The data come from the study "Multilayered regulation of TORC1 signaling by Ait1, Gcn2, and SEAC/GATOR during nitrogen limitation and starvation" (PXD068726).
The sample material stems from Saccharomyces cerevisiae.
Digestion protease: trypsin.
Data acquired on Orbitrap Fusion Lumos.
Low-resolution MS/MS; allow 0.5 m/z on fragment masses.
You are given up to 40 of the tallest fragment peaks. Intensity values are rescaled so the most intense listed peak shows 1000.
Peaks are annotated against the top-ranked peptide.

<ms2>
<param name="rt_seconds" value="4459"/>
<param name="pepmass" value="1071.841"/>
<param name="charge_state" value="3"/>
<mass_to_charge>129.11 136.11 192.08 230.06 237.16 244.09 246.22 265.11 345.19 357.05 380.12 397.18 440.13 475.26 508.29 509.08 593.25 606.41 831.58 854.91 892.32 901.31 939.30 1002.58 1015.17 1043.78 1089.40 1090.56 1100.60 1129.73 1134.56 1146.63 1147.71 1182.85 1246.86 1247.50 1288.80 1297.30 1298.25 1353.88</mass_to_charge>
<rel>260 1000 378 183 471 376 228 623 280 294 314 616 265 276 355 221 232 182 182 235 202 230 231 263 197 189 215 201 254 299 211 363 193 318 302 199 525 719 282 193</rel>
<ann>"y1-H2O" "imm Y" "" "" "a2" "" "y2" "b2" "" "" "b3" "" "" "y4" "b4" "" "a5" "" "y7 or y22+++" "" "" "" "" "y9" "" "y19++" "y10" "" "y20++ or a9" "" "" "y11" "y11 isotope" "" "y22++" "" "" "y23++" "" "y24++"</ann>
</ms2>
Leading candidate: YTDQITEYNNNRIENAQGSGNNQNTQVK (99%)
Share of listed intensity explained: 53% | Backbone bonds with an ion: 11 of 27 | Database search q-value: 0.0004 | Protein match: tRNA ligase (TRL1, P09880) | Residues: 698-725 | Taxon: Saccharomyces cerevisiae